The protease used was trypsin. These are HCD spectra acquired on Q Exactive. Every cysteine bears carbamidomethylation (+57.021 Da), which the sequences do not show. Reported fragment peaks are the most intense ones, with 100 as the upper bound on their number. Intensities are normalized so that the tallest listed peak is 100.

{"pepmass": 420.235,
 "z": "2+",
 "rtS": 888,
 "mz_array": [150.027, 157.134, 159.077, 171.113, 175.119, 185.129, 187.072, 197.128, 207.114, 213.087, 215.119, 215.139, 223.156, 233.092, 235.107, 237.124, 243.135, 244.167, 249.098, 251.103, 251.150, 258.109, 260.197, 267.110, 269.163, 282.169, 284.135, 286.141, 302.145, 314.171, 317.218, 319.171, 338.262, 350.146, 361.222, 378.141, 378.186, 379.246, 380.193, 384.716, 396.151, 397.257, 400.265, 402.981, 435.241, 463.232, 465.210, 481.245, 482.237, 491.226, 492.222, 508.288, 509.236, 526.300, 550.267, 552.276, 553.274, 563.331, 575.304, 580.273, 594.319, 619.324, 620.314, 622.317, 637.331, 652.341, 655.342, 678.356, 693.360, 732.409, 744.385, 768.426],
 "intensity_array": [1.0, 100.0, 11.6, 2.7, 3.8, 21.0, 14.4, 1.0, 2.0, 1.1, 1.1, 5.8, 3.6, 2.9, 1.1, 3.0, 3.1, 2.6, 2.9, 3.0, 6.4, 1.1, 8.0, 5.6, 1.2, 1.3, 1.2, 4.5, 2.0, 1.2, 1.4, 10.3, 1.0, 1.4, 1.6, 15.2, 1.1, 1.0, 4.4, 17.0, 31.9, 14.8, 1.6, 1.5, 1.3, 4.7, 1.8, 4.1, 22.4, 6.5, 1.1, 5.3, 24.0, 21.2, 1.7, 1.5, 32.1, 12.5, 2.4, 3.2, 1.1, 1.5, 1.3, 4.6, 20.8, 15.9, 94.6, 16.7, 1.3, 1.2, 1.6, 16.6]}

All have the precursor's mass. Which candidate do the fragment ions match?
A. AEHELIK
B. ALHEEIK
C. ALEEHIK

Answer: C
Counting the matched b and y ions gives 5 for A, 7 for B and 10 for C.

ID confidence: 0.99
Assignments: 157.134 a2 | 655.342 y5 | 396.151 internal EEH | 509.236 internal LEEH | 526.300 y4 | 185.129 b2 | 637.331 y5-H2O | 384.716 y6^2 | 768.426 y6 | 378.141 internal EEH-H2O | 397.257 y3 | 319.171 y5-H2O^2 | 260.197 y2 | 251.150 internal HI | 215.139 internal LE-CO | 267.110 internal EH | 508.288 y4-H2O | 380.193 internal EHI | 223.156 internal HI-CO | 580.273 b5 | 243.135 internal LE | 249.098 internal EH-H2O | 552.276 a5 | 693.360 b6 | 314.171 b3 | 379.246 y3-H2O